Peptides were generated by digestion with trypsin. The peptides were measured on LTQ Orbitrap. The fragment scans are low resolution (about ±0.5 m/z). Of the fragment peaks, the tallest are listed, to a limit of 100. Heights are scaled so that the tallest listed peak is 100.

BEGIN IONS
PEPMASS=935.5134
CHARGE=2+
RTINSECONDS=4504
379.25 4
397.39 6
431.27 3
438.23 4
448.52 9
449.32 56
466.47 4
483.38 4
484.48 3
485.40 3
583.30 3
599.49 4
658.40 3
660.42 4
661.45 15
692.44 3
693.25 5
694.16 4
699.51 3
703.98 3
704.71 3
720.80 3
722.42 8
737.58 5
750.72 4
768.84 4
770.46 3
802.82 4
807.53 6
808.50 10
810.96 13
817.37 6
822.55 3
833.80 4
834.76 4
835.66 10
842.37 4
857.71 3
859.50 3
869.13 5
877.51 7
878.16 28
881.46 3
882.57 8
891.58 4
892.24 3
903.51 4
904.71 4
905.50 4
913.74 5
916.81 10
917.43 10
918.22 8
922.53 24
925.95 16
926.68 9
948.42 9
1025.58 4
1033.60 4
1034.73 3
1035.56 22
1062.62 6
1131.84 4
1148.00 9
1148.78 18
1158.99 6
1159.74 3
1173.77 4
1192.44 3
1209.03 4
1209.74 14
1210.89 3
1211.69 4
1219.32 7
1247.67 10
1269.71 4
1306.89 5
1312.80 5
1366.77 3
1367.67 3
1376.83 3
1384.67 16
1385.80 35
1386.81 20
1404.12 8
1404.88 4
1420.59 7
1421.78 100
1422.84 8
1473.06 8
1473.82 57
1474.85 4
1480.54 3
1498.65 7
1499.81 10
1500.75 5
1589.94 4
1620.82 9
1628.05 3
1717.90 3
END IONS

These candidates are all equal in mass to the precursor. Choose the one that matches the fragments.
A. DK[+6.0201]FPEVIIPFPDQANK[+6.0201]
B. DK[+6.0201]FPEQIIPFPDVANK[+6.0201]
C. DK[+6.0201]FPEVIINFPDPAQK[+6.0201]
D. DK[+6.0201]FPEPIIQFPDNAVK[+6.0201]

C = DK[+6.0201]FPEVIINFPDPAQK[+6.0201]. Matched b and y ions by option: 20 for A, 11 for B, 24 for C and 12 for D.

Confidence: firm, 99%
Labelled peaks: b12 = 1421.78, y13 = 1473.82, y4 = 449.32, y15++ = 878.16, y8 = 922.53, y9 = 1035.56, y10 = 1148.78, y6 = 661.45, b10 = 1209.74, y14++ = 810.96, y7 = 808.50, y11 = 1247.67, b7 = 835.66, p-H2O++ = 926.68, y14 = 1620.82, b6 = 722.42, b12 isotope = 1422.84, b9 = 1062.62, a7 = 807.53, b3 = 397.39, b11 = 1306.89, y13 isotope = 1474.85, b14 = 1589.94, y8-NH3 = 905.50, b3-H2O = 379.25, b15 = 1717.90, y12 = 1376.83, b10 isotope = 1210.89, y4-H2O = 431.27